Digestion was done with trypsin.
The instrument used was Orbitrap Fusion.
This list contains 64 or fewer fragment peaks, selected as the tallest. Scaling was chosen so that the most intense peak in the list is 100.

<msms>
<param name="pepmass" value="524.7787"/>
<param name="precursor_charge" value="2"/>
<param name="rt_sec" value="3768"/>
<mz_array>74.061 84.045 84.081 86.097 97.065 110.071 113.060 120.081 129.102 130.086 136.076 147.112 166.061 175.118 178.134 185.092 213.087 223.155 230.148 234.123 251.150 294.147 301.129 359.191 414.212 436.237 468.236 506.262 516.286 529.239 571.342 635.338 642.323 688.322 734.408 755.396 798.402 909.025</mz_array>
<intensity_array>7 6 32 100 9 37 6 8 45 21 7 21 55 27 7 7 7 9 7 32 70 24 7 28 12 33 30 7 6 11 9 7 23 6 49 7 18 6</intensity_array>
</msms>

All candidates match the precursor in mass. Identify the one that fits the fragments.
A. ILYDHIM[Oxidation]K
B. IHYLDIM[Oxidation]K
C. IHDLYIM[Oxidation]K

B
Per candidate, the matched b and y ions number 5 for A, 9 for B and 7 for C.

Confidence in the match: 0.99
Marked peaks: y1 (147.112); y2 (294.147); y5 (635.338); y6 (798.402); y7^2 (468.236); b2 (251.150); b3 (414.212); b5 (642.323); b6 (755.396); y1-18 (129.102); y1-17 (130.086); y2-64 (230.148); y5-64 (571.342); y6-64 (734.408); y7-64^2 (436.237); a2 (223.155); internal HY (301.129); internal HYLD (529.239); K-17 immonium (84.081); L/I immonium (86.097); H immonium (110.071); Y immonium (136.076)